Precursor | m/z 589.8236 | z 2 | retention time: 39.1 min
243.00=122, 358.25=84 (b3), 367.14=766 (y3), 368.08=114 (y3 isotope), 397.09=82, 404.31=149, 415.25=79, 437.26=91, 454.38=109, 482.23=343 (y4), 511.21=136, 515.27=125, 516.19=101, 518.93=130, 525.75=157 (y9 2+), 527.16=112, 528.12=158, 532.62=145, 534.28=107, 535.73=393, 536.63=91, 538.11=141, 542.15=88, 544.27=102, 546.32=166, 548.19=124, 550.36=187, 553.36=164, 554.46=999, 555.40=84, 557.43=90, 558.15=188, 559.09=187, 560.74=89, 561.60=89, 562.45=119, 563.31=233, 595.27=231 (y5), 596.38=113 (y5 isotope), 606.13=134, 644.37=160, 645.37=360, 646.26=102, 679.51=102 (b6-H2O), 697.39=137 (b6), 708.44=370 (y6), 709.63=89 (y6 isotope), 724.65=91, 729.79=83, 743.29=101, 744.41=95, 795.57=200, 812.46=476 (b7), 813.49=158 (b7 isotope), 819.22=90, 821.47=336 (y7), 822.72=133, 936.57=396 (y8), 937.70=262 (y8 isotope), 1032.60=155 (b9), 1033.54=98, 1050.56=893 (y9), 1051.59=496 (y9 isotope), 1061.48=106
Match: KNDLILDGYK
Conf.: confident
Molecular formula: C53H87N13O17
Calculated monoisotopic mass: 1177.6343 Da
Mass error: -1.4 ppm
Residues the ladder does not order: G8-Y9

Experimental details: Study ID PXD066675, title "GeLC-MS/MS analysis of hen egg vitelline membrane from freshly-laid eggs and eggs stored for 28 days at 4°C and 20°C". The material is from Gallus gallus. Experimental condition: strain: Lohmann Tradition laying hens; material: egg vitelline membrane; time: 28 days storage; treatment: storage at 4 °C. Proteolytic enzyme: trypsin. Instrument: LTQ Orbitrap Velos. The fragment scans are low resolution (about ±0.5 m/z).